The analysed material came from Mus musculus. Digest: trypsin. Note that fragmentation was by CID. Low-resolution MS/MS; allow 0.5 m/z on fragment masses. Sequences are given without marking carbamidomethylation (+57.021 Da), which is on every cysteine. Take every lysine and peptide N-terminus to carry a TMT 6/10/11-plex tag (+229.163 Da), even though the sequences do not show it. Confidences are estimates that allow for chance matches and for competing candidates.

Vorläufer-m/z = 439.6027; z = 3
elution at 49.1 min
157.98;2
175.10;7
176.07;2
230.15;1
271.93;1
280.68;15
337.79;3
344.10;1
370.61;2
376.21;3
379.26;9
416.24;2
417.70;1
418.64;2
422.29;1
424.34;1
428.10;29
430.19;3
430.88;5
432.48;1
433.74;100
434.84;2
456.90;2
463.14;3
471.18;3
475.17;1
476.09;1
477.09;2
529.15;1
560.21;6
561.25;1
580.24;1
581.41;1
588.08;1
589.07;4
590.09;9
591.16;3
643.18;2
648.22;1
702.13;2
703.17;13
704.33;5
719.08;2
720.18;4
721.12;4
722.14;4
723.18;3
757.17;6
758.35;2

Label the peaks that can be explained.
376.21	y1+
463.14	y2+
560.21	y3+
280.68	y3++
337.79	y4++
757.17	b5+
379.26	b5++
428.10	b6++
471.18	b7++
433.74	p-H2O+++
561.25	y3+ M+1
758.35	b5+ M+1

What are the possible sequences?
SVLNNPSK
Probability correct: 99%

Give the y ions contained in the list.
y1, y2, y3 and y4.